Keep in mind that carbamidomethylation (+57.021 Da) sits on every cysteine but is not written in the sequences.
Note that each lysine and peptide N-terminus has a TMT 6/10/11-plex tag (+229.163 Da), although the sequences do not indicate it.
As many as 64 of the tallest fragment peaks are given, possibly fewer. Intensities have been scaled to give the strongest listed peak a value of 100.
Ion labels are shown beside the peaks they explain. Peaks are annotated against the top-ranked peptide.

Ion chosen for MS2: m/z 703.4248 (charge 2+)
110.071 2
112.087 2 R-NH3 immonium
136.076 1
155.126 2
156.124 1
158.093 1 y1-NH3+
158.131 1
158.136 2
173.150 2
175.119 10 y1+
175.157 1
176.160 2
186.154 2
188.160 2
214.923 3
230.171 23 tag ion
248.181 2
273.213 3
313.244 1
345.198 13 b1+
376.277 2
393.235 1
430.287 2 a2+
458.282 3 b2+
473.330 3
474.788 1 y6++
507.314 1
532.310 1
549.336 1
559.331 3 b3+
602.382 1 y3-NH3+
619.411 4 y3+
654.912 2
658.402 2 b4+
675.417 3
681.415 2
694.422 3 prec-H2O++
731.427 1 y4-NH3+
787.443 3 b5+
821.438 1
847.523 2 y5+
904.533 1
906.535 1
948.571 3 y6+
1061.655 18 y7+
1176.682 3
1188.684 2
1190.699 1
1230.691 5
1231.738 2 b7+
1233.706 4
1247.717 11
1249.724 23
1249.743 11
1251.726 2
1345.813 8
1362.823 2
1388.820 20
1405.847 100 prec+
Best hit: DITVESKR, probability 0.99
Mods: only the fixed ones; Molecular formula: C55[13C]8H110N14[15N]2O19; Mass error: +0.6 ppm; Explained intensity: 59%; Bonds covered: 6 of 7; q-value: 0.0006; Protein match: Translin-associated protein X (TSNAX, Q99598); Protein positions: 62-69

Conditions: The sample material stems from Homo sapiens. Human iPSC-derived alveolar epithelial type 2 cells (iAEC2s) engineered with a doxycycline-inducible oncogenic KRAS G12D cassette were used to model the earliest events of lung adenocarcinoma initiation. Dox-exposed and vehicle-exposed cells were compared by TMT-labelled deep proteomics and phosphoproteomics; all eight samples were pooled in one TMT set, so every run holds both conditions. The sample: strain: iPSC line with NKX2-1 GFP and SFTPC tdTomato reporters; material: iPSC-derived alveolar epithelial type 2 cells; genotype: doxycycline-inducible KRAS G12D in AAVS1; extract: whole proteome; tmt mix: doxycycline vs vehicle. The peptides come from proteins digested with trypsin. Acquired on Q Exactive HF-X. Where isotope peaks gave a fragment's charge, it was converted to its singly charged m/z.